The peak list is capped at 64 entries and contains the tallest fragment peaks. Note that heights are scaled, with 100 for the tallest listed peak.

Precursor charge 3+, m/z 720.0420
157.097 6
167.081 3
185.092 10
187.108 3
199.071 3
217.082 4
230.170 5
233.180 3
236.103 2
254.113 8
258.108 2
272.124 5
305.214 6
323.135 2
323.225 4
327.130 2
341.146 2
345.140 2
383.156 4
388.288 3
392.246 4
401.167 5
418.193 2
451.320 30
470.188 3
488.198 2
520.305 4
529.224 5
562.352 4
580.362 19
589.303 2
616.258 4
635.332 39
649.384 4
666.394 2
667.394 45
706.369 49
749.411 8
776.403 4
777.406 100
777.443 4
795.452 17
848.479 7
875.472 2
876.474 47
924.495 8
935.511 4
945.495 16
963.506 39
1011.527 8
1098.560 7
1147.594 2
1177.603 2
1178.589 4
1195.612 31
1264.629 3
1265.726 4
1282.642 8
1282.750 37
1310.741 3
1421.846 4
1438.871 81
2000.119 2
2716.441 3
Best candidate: [+304.2071]-SQDAAVSPSSEQSEK[+304.2071]
Confidence: confident
Molecular formula: C77[13C]14H150N20[15N]4O35 | Monoisotopic mass: 2157.1047 Da | Bonds covered: 14 of 14 | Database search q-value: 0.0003 | Precursor neutral mass: 2157.104 Da | Order not shown by the fragments: none
Matched peaks:
- internal-SP-CO, 157.097
- internal-SP-H2O, 167.081
- internal-SP, 185.092
- internal-VS, 187.108
- internal-SE-H2O, 199.071
- internal-SE, 217.082
- internal-SPS-H2O, 254.113
- internal-EQ, 258.108
- internal-SPS, 272.124
- tag ion, 305.214
- internal-SEQ-H2O, 327.130
- internal-SEQ, 345.140
- b1, 392.246
- internal-PSSE, 401.167
- y1, 451.320
- b2, 520.305
- internal-PSSEQ, 529.224
- y2-H2O, 562.352
- y2, 580.362
- y8-H2O++, 589.303
- internal-PSSEQS, 616.258
- b3, 635.332
- y3-H2O, 649.384
- y3, 667.394
- b4, 706.369
- a5, 749.411
- b5, 777.406
- y4-H2O, 777.443
- y4, 795.452
- a6, 848.479
- b6, 876.474
- y5, 924.495
- a7, 935.511
- b7-H2O, 945.495
- b7, 963.506
- y6, 1011.527
- y7, 1098.560
- b9, 1147.594
- y8-H2O, 1177.603
- y8-NH3, 1178.589
- y8, 1195.612
- y9-H2O, 1264.629
- y9, 1282.642

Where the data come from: The material is from Rattus norvegicus. The sample: material: hippocampus; time: aged (70 weeks old at start); tmt mix: ethanol gavage and water gavage rats; fraction: 13. Enzyme: trypsin. Recorded on Q Exactive HF.